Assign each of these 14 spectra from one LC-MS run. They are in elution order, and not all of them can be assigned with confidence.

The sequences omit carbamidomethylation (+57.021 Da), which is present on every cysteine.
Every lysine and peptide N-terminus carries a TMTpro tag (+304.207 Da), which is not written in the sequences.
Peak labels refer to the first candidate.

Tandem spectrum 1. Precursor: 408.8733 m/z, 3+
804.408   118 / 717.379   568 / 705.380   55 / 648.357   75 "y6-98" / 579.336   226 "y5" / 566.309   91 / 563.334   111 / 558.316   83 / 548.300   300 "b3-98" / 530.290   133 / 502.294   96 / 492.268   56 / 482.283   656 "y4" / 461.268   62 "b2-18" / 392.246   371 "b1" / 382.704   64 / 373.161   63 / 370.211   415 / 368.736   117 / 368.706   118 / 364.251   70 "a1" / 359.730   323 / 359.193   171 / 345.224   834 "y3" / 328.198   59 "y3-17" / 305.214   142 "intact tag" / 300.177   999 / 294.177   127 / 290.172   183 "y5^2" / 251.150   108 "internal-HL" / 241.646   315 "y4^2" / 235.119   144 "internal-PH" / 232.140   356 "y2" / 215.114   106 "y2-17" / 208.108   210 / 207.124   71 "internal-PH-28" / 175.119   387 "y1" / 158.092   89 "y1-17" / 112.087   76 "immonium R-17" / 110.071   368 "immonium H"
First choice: SSS(ph)PHLGR - 0.80; else SS(ph)SPHLGR - 0.15
Too few site-determining ions to place the modification firmly.

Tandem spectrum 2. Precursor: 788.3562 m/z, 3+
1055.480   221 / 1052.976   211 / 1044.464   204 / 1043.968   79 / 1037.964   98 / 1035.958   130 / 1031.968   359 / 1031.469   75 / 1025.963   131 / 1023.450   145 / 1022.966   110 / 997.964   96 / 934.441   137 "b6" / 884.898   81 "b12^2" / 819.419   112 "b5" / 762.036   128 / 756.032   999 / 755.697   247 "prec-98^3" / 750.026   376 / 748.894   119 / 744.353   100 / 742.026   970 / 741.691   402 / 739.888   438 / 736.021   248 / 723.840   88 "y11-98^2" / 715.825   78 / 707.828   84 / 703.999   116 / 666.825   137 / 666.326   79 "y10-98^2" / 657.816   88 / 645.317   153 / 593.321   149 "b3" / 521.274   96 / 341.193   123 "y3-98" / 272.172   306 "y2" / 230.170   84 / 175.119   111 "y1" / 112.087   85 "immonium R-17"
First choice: NSSPEDRYEEQERS(ph)PR - 0.90

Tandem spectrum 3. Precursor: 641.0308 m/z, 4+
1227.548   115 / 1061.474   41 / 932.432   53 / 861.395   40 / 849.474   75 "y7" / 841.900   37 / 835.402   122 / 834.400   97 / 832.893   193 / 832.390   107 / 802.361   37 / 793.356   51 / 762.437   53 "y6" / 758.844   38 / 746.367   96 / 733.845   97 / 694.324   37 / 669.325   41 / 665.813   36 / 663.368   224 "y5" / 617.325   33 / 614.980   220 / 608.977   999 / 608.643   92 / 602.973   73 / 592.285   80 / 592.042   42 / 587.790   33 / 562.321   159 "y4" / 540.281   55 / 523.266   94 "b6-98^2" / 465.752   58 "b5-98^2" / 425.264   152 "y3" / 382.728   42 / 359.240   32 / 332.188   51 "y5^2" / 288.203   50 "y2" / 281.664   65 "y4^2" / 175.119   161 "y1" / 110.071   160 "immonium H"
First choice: REEQT(ph)DTS(ph)DGESVTHHIR - 0.65; else REEQT(ph)DT(ph)SDGESVTHHIR - 0.25; else REEQT(ph)DTSDGES(ph)VTHHIR - 0.05
Too few site-determining ions to place the modification firmly.

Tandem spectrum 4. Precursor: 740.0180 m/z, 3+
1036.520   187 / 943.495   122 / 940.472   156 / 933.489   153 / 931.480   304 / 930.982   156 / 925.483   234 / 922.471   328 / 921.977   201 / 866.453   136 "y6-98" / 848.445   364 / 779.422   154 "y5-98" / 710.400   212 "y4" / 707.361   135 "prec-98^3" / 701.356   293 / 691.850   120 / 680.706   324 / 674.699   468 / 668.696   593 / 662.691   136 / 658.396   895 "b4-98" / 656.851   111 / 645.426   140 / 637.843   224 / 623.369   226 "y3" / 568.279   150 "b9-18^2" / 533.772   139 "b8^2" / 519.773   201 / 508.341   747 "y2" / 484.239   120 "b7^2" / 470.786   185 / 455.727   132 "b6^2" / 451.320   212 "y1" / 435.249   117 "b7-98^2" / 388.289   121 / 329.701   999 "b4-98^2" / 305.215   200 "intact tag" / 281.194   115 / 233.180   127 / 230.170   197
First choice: GRAS(ph)PGGVSTSS(ph)SDGK - 0.65; else GRAS(ph)PGGVS(ph)TSSSDGK - 0.15; else GRAS(ph)PGGVSTS(ph)SSDGK - 0.10; else GRAS(ph)PGGVSTSSS(ph)DGK - 0.05
Too few site-determining ions to place the modification firmly.

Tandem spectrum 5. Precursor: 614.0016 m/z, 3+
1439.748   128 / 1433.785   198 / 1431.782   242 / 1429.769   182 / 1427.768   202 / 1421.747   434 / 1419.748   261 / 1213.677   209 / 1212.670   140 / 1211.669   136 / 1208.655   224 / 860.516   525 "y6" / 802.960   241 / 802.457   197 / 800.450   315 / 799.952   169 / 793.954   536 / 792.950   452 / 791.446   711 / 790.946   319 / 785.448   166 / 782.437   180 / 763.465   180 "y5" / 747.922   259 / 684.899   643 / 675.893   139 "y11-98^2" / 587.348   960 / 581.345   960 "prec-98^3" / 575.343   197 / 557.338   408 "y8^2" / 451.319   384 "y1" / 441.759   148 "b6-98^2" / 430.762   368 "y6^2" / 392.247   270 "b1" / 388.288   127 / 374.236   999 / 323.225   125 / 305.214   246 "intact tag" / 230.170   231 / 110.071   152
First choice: SPGT(ph)PRPPGASK - 0.55; else S(ph)PGTPRPPGASK - 0.30
Too few site-determining ions to place the modification firmly.

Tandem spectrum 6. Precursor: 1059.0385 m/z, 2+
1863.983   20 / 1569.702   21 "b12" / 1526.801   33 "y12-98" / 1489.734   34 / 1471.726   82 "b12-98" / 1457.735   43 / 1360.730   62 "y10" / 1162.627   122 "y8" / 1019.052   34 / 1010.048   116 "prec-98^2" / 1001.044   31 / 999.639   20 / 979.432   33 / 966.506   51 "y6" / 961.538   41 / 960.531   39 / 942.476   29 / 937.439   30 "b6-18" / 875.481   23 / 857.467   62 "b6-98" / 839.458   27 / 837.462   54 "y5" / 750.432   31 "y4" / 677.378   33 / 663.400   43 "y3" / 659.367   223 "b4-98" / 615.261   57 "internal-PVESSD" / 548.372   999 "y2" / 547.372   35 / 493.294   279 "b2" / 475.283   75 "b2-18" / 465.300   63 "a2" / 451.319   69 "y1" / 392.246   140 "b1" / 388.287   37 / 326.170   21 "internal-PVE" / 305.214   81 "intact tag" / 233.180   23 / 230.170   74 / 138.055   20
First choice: STPS(ph)PTPVESSDPK - 0.90; else STPSPT(ph)PVESSDPK - 0.10
Too few site-determining ions to place the modification firmly.

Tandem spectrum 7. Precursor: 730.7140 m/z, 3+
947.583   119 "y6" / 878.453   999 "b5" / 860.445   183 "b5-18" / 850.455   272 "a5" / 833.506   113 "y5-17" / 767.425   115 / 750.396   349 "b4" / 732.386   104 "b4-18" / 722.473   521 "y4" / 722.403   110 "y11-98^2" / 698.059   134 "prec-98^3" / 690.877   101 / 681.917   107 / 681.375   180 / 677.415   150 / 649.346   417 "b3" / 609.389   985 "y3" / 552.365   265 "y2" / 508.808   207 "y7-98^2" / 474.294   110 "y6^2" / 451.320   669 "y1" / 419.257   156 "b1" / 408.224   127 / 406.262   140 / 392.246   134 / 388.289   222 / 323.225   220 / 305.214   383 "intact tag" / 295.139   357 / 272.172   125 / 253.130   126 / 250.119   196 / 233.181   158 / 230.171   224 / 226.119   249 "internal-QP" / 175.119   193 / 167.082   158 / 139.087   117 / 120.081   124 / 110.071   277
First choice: NTETQPTS(ph)PQLGTK - 0.95

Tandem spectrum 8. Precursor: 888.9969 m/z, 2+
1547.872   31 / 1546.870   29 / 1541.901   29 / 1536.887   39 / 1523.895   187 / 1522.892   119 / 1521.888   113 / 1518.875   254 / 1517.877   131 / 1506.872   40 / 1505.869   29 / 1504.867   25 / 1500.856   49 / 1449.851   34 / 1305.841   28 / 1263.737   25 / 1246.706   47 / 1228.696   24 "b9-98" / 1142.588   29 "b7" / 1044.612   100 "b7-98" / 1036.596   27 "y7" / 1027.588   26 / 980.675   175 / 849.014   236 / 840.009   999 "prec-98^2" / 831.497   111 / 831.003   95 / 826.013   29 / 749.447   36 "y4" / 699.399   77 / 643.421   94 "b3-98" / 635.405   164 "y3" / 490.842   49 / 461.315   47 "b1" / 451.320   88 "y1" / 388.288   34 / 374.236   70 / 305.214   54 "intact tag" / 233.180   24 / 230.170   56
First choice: RLS(ph)SSLNPSK - 0.90

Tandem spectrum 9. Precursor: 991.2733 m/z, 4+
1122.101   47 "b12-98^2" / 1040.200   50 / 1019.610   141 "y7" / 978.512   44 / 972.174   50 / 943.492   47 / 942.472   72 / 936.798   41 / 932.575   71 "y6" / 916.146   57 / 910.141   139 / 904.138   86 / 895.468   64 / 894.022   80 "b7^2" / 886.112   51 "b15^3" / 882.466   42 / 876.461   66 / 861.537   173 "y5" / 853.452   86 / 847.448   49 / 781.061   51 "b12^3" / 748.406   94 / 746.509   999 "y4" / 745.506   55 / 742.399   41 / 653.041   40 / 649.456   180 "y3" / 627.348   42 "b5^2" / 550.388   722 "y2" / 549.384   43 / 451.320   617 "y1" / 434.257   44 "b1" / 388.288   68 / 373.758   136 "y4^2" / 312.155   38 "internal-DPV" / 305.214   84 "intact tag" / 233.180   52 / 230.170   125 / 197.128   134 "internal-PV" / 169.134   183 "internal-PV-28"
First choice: EKEEETKTS(ph)NGDLSDSTVSADPVVK - 0.50; else EKEEETKT(ph)SNGDLSDSTVSADPVVK - 0.20; else EKEEETKTSNGDLS(ph)DSTVSADPVVK - 0.10; else EKEEETKTSNGDLSDS(ph)TVSADPVVK - 0.10
Too few site-determining ions to place the modification firmly.

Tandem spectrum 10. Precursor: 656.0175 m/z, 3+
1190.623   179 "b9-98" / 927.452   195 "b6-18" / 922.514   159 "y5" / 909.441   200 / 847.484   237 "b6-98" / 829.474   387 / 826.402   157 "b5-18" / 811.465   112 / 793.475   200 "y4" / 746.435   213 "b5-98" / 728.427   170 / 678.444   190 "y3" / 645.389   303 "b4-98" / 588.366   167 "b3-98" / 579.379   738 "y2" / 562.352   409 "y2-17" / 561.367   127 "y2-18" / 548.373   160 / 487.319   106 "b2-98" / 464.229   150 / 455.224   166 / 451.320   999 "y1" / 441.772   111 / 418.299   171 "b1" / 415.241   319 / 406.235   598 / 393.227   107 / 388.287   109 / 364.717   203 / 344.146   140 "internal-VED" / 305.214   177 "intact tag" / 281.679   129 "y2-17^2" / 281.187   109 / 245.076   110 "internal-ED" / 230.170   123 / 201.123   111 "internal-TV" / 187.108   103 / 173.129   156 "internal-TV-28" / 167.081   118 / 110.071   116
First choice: LS(ph)TGTTVEDVQK - 0.75; else LST(ph)GTTVEDVQK - 0.20
Too few site-determining ions to place the modification firmly.

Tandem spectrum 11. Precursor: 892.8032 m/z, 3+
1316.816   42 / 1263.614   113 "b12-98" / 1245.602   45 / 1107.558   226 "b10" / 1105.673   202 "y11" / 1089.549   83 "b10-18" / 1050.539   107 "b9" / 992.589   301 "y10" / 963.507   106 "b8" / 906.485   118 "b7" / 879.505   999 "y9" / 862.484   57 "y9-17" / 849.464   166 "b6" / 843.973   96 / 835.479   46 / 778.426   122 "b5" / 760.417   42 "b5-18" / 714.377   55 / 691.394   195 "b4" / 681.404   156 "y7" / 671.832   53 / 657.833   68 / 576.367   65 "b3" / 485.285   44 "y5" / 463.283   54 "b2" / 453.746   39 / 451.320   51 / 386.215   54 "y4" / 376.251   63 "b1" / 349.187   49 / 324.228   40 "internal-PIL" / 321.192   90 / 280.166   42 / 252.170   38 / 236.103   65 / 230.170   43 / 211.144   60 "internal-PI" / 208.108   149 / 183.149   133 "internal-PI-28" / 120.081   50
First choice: ASLDSAGGSGSS(ph)PILLPTPVVGGPR - 0.85; else ASLDSAGGSGS(ph)SPILLPTPVVGGPR - 0.10
Too few site-determining ions to place the modification firmly.

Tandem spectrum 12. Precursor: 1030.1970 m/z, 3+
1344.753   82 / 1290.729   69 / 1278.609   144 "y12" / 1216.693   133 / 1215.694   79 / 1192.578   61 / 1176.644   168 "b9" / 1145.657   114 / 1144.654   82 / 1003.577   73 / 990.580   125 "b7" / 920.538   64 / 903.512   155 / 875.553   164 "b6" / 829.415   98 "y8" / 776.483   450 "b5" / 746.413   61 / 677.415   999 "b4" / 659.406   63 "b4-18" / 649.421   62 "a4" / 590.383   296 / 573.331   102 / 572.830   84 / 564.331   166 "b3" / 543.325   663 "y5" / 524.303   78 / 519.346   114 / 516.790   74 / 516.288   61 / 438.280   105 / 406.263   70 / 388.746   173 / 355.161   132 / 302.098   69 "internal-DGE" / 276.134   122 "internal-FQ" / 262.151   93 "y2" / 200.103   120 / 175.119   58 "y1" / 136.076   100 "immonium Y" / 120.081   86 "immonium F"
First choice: STALVVDGELYTGTVSSFQGNDPAISR - 0.90

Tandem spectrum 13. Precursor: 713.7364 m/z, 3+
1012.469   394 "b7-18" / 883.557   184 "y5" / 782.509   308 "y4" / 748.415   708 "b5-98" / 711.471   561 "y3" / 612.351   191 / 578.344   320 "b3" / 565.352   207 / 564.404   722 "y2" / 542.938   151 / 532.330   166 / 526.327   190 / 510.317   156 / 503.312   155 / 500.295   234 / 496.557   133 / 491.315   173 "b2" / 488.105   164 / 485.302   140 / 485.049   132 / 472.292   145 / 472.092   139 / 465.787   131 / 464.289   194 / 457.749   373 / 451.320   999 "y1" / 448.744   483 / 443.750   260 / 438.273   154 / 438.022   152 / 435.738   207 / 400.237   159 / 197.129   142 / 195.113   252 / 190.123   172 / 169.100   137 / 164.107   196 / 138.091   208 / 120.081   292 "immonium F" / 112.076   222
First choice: SVSTS(ph)PSILTAFLK - 0.80; else SVST(ph)SPSILTAFLK - 0.20
Too few site-determining ions to place the modification firmly.

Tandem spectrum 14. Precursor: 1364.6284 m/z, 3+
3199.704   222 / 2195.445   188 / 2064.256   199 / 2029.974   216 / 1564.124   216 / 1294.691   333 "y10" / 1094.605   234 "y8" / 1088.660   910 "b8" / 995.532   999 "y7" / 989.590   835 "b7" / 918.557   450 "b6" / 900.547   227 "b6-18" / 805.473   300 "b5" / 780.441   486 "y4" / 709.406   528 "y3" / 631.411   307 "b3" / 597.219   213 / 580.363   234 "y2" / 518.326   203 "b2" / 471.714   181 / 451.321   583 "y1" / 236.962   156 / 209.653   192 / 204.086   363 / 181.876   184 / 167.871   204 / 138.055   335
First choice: NVLSSLAVYAEDS(ph)EPES(ph)DGEAGIEAVGSAAEEK - 0.65; else NVLSSLAVY(ph)AEDS(ph)EPESDGEAGIEAVGSAAEEK - 0.10; else NVLSSLAVY(ph)AEDSEPES(ph)DGEAGIEAVGSAAEEK - 0.10
Too few site-determining ions to place the modification firmly.

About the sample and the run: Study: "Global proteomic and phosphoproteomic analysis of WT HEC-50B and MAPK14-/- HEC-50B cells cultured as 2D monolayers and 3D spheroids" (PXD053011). The material is from Homo sapiens. Experimental condition: strain: HEC-50B; material: cells; time: 12 days culture; extract: phosphopeptides (Fe-NTA enrichment); mixed conditions: wild type and MAPK14 knockout, 2D monolayer and 3D spheroid; fraction: 2. Peptides were generated by digestion with trypsin. MS2 spectra: HCD, acquired on Orbitrap Exploris 480.